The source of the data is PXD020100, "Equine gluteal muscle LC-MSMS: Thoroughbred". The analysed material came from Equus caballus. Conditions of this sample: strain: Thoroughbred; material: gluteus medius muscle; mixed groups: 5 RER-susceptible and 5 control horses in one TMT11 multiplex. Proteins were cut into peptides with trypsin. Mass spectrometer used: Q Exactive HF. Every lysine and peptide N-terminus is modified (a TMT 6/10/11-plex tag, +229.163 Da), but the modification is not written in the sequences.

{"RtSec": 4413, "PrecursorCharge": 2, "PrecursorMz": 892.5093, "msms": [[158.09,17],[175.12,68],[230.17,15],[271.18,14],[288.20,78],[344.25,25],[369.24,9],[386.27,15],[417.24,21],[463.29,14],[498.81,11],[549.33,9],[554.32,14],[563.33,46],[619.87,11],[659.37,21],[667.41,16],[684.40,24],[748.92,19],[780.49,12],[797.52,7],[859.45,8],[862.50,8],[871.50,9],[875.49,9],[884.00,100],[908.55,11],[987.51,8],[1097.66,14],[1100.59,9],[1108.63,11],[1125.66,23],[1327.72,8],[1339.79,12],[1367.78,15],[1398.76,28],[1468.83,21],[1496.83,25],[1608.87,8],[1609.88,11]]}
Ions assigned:
mz,ion
884.00,parent-NH3++
288.20,y2
175.12,y1
563.33,b8++
1398.76,y12
1496.83,b11
684.40,b10++
1125.66,b8
417.24,y3
659.37,y5
1468.83,a11
748.92,b11++
158.09,y1-NH3
667.41,b4-NH3
1367.78,b10
230.17,whole tag
386.27,b1
1097.66,a8
271.18,y2-NH3
463.29,b6++
554.32,b3-NH3
1339.79,a10
780.49,b5-NH3
619.87,b9++
908.55,b6-NH3
1108.63,b8-NH3
498.81,b7++
1100.59,y9
987.51,y8
1327.72,y11
859.45,y7
797.52,b5
Suggested sequence: RANLLQAEIEELR
Match probability: 99%
Monoisotopic mass: 1783.0155 Da
Error: -6.4 ppm
Share of listed intensity explained: 89%
Bonds covered: 11 of 12
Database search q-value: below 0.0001
Precursor neutral mass: 1783.004 Da
Order taken from the database: N3-L4